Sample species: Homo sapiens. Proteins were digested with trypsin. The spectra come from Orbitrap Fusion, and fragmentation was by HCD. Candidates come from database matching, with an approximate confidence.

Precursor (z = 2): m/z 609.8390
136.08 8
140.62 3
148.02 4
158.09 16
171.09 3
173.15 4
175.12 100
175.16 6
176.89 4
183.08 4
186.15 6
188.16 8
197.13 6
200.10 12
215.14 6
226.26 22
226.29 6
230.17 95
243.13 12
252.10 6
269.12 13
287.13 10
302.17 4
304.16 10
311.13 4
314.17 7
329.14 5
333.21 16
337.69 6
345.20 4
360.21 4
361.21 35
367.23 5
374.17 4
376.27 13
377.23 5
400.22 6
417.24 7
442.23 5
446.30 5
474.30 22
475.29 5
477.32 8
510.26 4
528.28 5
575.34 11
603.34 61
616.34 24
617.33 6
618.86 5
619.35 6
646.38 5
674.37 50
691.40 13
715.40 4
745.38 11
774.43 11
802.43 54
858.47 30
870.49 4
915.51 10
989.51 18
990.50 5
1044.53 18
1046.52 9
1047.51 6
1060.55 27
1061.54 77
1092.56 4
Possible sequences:
1. [TMT6plex]-MLEAQLER (confidence 99%)
Modifications: a TMT 6/10/11-plex tag on the N-terminus
Calculated monoisotopic mass: 1217.6641 Da
Error: -0.5 ppm
Matched intensity: 63%
Bonds covered: 7 of 7
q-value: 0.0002
Source protein: Mitotic spindle assembly checkpoint protein MAD1 (MAD1L1, Q9Y6D9)
Protein's organism: Homo sapiens
Measured neutral mass: 1217.663 Da
Identified fragments: 175.12 = y1, 304.16 = y2, 417.24 = y3, 616.34 = y5, 745.38 = y6, 858.47 = y7, 361.21 = b1, 474.30 = b2, 603.34 = b3, 674.37 = b4, 802.43 = b5, 915.51 = b6, 158.09 = y1-17, 287.13 = y2-17, 400.22 = y3-17, 528.28 = y4-17, 333.21 = a1, 446.30 = a2, 575.34 = a3, 646.38 = a4, 774.43 = a5, 200.10 = AQ internal, 215.14 = LE-28 internal, 243.13 = LE internal, 311.13 = EAQ-18 internal, 314.17 = LEA internal, 329.14 = EAQ internal, 230.17 = tag ion